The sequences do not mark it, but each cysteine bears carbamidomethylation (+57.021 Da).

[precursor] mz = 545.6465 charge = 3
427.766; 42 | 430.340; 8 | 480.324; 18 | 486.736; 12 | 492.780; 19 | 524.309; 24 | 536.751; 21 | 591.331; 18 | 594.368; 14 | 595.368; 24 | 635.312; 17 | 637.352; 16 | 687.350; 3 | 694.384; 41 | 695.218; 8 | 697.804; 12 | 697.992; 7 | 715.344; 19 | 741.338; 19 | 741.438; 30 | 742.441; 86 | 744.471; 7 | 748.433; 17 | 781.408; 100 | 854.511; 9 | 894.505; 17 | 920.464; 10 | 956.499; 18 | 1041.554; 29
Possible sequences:
1) RLPLNFLSGEK[hydroxyisobutyryl]FK - 0.80
2) RLPLNFLSGEKFK[hydroxyisobutyryl] - 0.10
Taxon: Mus musculus | Measured neutral mass: 1633.918 Da
Identified fragments (top candidate):
427.766; 42 <b7²⁺> | 430.340; 8 <?> | 480.324; 18 <b4> | 486.736; 12 <?> | 492.780; 19 <?> | 524.309; 24 <?> | 536.751; 21 <?> | 591.331; 18 <?> | 594.368; 14 <b5> | 595.368; 24 <?> | 635.312; 17 <?> | 637.352; 16 <y4> | 687.350; 3 <?> | 694.384; 41 <y5> | 695.218; 8 <?> | 697.804; 12 <?> | 697.992; 7 <?> | 715.344; 19 <?> | 741.338; 19 <?> | 741.438; 30 <b6> | 742.441; 86 <?> | 744.471; 7 <?> | 748.433; 17 <?> | 781.408; 100 <y6> | 854.511; 9 <b7> | 894.505; 17 <y7> | 920.464; 10 <?> | 956.499; 18 <?> | 1041.554; 29 <y8>

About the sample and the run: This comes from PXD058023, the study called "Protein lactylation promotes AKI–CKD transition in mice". The biological material was derived from Mus musculus. Recorded for this sample: material: kidney. Enzymatic digestion was performed using trypsin. Measurements were performed with timsTOF Pro as the instrument. Multiply charged fragments may be listed at their singly charged m/z, since the data were charge-deconvoluted.